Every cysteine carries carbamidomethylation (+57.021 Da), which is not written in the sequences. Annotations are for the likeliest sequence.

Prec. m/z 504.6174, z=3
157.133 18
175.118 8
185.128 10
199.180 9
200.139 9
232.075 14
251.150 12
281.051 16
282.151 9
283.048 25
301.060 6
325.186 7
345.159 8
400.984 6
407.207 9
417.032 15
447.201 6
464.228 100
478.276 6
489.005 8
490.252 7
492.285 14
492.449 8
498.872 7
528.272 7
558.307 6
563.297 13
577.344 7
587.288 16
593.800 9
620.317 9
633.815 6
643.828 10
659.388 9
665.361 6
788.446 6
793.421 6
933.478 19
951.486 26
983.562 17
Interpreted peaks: 175.118 y1 +R; 659.388 y4 +ELK[+114.0429]; 983.562 y7 +PVQ; 492.285 y7^2+; 185.128 b2 +AL; 157.133 a2
Top hit: ALACIPVQELK[+114.0429]R - good, 90%
Mods: a diglycine remnant of ubiquitin on K11
Elemental formula: C65H114N20O19S
Bond coverage: 4 of 11
Protein's organism: Homo sapiens
Order not shown by the fragments: A1-L2, A3-I5, P6-Q8, E9-K11
Looks chimeric with: NLLHVTDTGVGMTR/3 at m/z 505.27, with 407.207 y3; 464.228 y4; 478.276 b4; 563.297 y5; 577.344 b5; 620.317 y6; 793.421 b7; 951.486 b9

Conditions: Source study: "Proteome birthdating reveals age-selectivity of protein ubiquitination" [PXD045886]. The sample comes from Homo sapiens. The peptides result from digestion with trypsin. MS/MS on Orbitrap Fusion Lumos, fragmentation by HCD.